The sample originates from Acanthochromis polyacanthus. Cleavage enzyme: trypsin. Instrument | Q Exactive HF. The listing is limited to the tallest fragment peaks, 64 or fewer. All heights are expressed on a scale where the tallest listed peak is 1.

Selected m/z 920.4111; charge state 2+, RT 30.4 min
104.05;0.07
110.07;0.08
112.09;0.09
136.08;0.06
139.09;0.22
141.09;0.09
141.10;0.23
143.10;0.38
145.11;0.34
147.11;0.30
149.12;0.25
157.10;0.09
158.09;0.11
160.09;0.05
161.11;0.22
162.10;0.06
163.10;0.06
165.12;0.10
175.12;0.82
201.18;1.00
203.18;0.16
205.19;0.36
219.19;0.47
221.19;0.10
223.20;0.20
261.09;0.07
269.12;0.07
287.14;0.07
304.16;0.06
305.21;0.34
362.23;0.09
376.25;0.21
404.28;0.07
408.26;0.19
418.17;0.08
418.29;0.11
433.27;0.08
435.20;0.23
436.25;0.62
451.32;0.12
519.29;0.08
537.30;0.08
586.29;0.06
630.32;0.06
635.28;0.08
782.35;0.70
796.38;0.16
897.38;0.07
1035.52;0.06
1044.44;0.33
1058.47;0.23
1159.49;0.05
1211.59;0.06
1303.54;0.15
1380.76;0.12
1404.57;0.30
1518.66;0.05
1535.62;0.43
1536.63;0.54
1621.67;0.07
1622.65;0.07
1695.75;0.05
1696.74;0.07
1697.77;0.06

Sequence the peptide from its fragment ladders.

Precursor m/z 920.4111 at 2+ works out to 1838.808 Da neutral mass.

y-ion series, C-terminus onward, starting at 19.018 (water plus a proton):
y1 175.12: +156.10 = R
y2 304.16: +129.04 = E
y3 435.20: +131.04 = M
y5 635.28: +200.08 = possibly A + E, or C + P (order not shown)
y6 782.35: +147.07 = F
y7 897.38: +115.03 = D
y8 1044.44: +147.06 = F
y? 1303.54: +259.10 = possibly C + R, or M + Q (order not shown)
y? 1404.57: +101.03 = T
MH+ minus the last y ion: 435.24 = M with the terminal +304.21

b series | from N-terminus | start H+ (1.007):
b1 436.25: +435.24 = M with the terminal +304.21
b2 537.30: +101.05 = T
b? 796.38: +259.08 = possibly M + Q (order not shown)
b? 1058.47: +262.09 = possibly D + F, or M + M (order not shown)

That gives [iTRAQ8plex]-MT[259.08 Da]FDF[200.08 Da]MER; these steps do not settle the rest.

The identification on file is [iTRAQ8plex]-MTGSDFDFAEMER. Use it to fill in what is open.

259.08 = GSD (calculated 259.080)
200.08 = AE (calculated 200.080)
The peptide's calculated mass is 1838.812 Da.

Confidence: 0.99
Annotation: 175.12 (y1), 304.16 (y2), 435.20 (y3), 635.28 (y5), 782.35 (y6), 897.38 (y7), 1044.44 (y8), 1303.54 (y11), 1404.57 (y12), 436.25 (b1), 537.30 (b2), 796.38 (b5), 1058.47 (b7), 158.09 (y1-NH3), 287.14 (y2-NH3), 418.17 (y3-NH3), 519.29 (b2-H2O), 1518.66 (b11-H2O), 408.26 (a1), 104.05 (M immonium), 112.09 (R-NH3 immonium), 305.21 (whole tag)